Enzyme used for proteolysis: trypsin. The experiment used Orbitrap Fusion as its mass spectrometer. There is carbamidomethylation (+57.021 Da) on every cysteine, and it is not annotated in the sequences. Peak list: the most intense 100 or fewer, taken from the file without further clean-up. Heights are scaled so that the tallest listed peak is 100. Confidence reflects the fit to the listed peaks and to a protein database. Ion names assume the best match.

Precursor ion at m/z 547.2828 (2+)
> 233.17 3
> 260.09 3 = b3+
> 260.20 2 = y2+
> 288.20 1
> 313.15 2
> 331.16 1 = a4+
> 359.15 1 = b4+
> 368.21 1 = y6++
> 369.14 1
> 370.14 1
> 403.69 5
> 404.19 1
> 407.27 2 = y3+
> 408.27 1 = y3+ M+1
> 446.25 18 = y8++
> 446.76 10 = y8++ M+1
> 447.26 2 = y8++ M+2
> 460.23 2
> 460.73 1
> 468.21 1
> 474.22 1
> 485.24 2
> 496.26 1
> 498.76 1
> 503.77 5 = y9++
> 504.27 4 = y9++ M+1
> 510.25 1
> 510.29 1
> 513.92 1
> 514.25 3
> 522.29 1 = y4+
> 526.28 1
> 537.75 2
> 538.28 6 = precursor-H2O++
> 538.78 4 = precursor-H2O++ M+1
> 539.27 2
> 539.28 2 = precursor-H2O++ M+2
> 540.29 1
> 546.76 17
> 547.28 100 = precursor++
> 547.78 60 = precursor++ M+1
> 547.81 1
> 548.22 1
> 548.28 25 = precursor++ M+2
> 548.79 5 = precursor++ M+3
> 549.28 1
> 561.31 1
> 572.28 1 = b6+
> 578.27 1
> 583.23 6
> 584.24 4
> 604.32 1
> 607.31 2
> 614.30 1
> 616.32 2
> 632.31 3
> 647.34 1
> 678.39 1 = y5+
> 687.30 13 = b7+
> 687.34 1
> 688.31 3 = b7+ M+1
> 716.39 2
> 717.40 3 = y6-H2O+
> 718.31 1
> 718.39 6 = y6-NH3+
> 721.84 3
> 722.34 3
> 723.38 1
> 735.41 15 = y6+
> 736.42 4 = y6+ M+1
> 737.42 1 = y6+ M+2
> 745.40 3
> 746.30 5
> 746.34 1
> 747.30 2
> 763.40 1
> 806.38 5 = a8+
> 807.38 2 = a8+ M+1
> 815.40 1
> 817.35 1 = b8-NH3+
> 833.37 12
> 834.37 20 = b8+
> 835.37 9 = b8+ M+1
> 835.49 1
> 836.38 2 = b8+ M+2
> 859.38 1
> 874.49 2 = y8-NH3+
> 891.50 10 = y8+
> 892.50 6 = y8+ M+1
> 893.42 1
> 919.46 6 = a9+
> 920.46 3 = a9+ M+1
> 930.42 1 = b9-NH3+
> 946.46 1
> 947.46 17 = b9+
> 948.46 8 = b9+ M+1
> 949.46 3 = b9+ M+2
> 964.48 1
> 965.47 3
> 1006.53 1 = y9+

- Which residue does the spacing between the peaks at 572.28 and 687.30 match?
  The distance between the peaks is 115.02, which fits the residue mass of aspartate (D), 115.03.

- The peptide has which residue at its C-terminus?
  It is lysine (K).

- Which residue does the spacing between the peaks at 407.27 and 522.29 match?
  Spacing 115.02 -> aspartate (D), residue mass 115.03.

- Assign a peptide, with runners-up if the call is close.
  SDGVGRDFLK [0.99]

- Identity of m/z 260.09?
  The ion at m/z 260.09 is b3+, corresponding to the first 3 residues (SDG), charge 1+.

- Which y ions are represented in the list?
  y2, y3, y4, y5, y6, y8 and y9.